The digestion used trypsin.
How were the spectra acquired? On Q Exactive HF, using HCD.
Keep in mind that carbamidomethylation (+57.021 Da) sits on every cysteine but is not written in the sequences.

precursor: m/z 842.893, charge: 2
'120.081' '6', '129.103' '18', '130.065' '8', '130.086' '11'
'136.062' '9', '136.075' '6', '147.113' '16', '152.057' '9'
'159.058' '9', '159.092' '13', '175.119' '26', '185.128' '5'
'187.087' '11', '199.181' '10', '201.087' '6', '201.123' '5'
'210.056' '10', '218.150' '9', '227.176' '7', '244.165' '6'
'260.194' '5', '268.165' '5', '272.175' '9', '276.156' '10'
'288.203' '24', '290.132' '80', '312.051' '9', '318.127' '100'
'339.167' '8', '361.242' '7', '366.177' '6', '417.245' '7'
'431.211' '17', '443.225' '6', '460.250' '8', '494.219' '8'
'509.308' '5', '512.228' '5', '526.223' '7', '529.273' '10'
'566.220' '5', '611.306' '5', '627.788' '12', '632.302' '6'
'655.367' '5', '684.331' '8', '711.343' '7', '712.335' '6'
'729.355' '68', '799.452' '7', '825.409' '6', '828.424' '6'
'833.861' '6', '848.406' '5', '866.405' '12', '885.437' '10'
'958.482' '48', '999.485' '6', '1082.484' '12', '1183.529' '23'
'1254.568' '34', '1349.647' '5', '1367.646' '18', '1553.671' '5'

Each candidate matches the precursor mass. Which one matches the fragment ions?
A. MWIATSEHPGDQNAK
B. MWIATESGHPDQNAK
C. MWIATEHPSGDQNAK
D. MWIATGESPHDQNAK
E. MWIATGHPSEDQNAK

A
b and y ions matched to peaks: 14 for A, 12 for B, 12 for C, 12 for D and 11 for E.

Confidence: 99%
Marked peaks:
y1-H2O	129.103
y1-NH3	130.086
y1	147.113
W immonium	159.092
int IA	185.128
y2-NH3	201.123
y2	218.150
a2	290.132
b2	318.127
b3	431.211
y4-NH3	443.225
y4	460.250
y12^2+	627.788
y6	632.302
y13^2+	684.331
y7-H2O	711.343
y7-NH3	712.335
y7	729.355
y8-H2O	848.406
y8	866.405
y10	1082.484
y11	1183.529
y12	1254.568
y13-H2O	1349.647
y13	1367.646